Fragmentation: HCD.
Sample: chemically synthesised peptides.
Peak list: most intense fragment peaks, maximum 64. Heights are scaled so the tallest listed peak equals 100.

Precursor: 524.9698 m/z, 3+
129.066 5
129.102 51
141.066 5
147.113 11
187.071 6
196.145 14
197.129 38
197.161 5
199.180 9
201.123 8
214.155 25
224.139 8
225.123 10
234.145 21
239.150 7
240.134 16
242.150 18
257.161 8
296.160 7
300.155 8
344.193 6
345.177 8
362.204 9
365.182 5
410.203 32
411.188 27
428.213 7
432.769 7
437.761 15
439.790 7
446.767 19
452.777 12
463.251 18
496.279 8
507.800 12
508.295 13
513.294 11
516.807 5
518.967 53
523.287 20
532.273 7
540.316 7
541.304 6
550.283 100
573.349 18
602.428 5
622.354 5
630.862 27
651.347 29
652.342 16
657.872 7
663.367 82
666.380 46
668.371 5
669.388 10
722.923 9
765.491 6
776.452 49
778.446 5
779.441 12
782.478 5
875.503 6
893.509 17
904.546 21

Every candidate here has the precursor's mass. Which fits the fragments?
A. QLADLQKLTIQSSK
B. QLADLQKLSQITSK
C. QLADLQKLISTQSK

QLADLQKLISTQSK, choice C. b and y ions matched to peaks: 15 for A, 14 for B and 17 for C.

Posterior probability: 99%
Fragment assignments: 147.11 y1+, 234.15 y2+, 362.20 y3+, 463.25 y4+, 550.28 y5+, 663.37 y6+, 776.45 y7+, 904.55 y8+, 452.78 y8++, 516.81 y9++, 573.35 y10++, 630.86 y11++, 666.38 y12++, 722.92 y13++, 242.15 b2+, 428.21 b4+, 541.30 b5+, 129.10 y1-H2O+, 344.19 y3-H2O+, 345.18 y3-NH3+, 532.27 y5-H2O+, 507.80 y9-H2O++, 508.30 y9-NH3++, 622.35 y11-NH3++, 657.87 y12-NH3++, 224.14 b2-H2O+, 225.12 b2-NH3+, 296.16 b3-NH3+, 410.20 b4-H2O+, 411.19 b4-NH3+, 523.29 b5-H2O+, 651.35 b6-H2O+, 779.44 b7-H2O+, 893.51 b8-NH3+, 446.77 b8-H2O++, 214.16 a2+, 518.97 p-H2O+++, 187.07 internal-AD, 201.12 internal-IS, 257.16 internal-QK, 300.16 internal-LAD